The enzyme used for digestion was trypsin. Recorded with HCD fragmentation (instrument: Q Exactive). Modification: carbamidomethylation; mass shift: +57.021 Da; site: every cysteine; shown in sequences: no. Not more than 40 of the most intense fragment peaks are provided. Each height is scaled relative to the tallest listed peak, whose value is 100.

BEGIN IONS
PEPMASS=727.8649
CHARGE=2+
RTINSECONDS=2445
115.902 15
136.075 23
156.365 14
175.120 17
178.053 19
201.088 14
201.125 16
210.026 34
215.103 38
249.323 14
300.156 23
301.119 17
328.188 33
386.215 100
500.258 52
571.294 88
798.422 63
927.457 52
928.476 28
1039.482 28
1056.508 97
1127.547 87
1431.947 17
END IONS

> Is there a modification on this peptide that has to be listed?
None.

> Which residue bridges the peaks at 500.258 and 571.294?
The match is alanine (A): gap 71.036, residue mass 71.037.

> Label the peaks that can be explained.
y1 at 175.120, int AE at 201.088, b2 at 215.103, int DLA at 300.156, b3 at 328.188, y3 at 386.215, y4 at 500.258, y5 at 571.294, y7 at 798.422, y8 at 927.457, y9-NH3 at 1039.482, y9 at 1056.508, y10 at 1127.547

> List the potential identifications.
VDLAEENLANPNR
How sure: very strong, 99%

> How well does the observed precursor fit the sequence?
The calculated m/z comes out at 727.8653, for an error of -0.6 ppm.

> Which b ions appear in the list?
b2 and b3.

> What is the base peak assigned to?
That peak, m/z 386.215, is y3: the last 3 residues (PNR), charge 1+.

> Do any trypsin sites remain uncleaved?
None present.